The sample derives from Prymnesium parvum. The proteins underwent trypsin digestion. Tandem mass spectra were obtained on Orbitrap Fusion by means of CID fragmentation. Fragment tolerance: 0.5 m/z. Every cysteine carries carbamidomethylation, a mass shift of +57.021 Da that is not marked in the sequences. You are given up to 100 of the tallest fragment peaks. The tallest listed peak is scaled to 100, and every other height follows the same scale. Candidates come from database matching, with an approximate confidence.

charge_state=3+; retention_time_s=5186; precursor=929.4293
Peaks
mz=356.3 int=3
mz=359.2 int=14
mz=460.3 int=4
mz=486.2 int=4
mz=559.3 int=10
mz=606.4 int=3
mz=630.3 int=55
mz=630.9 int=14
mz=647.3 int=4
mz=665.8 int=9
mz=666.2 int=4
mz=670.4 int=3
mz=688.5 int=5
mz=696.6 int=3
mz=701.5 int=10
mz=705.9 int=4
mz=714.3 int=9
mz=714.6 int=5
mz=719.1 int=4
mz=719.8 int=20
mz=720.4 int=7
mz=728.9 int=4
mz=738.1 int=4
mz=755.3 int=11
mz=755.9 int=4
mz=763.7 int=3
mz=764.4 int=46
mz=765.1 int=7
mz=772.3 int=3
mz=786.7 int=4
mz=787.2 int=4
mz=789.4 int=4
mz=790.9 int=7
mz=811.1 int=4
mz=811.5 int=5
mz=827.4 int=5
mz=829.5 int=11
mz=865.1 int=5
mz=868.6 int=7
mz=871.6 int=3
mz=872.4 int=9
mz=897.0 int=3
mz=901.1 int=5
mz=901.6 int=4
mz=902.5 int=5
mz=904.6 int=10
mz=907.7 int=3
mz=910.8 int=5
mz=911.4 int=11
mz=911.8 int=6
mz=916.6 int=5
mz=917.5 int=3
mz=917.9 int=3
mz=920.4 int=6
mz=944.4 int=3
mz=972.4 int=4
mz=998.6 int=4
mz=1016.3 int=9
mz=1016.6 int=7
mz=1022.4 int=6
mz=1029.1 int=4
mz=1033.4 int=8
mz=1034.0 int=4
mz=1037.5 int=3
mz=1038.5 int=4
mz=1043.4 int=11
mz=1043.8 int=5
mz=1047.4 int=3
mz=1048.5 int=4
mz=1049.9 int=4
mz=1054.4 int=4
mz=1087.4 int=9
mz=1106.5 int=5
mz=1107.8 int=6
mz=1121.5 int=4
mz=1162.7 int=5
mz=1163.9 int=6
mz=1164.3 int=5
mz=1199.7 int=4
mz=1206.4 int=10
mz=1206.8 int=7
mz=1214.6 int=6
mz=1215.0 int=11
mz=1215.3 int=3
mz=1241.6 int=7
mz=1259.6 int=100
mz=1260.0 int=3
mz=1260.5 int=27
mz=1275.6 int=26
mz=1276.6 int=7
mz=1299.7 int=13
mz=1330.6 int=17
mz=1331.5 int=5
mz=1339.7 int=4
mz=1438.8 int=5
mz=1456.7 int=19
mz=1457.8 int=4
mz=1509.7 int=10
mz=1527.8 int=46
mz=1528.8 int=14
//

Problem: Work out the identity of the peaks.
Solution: y3 at 359.2; y4 at 460.3; b5 at 486.2; y5 at 559.3; y11++ at 630.3; b13++ at 647.3; y12++ at 665.8; b7 at 701.5; b14-H2O++ at 719.8; b15-H2O++ at 755.3; b15++ at 764.4; y7 at 789.4; y14++ at 790.9; b9 at 829.5; y15++ at 872.4; y8 at 904.6; b10 at 944.4; y9 at 1033.4; y19++ or b11 at 1043.4; b23++ at 1215.0; y11-H2O at 1241.6; y11 at 1259.6; b13-H2O at 1275.6; y24-H2O++ at 1299.7; y12 at 1330.6; y12 iso1 at 1331.5; b14 at 1456.7; b14 iso1 at 1457.8; b15-H2O at 1509.7; b15 at 1527.8; b15 iso1 at 1528.8

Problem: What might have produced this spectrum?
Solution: LGTITSQGADVYSYAPEEDTEVTDPK [99%]

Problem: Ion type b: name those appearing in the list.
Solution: b5, b7, b9, b10, b13, b14, b15 and b23.

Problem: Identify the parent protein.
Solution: Ubiquitin carboxyl-terminal hydrolase (AB1Y20_001974, A0AB34J9S7), residues 253 to 278.